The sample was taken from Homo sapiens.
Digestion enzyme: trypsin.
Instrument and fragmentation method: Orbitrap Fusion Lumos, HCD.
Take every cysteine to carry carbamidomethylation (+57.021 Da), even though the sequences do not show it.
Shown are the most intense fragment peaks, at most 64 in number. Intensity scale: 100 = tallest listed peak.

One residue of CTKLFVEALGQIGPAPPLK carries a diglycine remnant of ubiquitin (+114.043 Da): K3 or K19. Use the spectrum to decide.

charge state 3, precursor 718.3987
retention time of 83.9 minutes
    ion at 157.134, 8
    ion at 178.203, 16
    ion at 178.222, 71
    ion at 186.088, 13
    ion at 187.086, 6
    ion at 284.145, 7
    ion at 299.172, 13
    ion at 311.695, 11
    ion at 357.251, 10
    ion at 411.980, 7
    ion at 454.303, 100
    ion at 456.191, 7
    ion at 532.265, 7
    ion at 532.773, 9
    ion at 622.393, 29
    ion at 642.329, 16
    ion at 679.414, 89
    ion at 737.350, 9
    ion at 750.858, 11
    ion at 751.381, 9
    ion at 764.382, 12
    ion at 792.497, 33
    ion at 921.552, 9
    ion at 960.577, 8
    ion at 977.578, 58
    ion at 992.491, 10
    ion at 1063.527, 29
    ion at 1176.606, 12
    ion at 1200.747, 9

CTK[GG]LFVEALGQIGPAPPLK, modified at K3. A fit to y4 at 454.303, y7 at 679.414 and y10 at 977.578 is obtained with K3 and not with K19.

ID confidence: 99%
Explained peaks:
ion	m/z
internal GQ	186.088
internal LGQ	299.172
y6^2	311.695
y3	357.251
y4	454.303
b8^2	532.265
y6	622.393
y7	679.414
b5	764.382
y8	792.497
y10	977.578
b7	992.491
b8	1063.527
b9	1176.606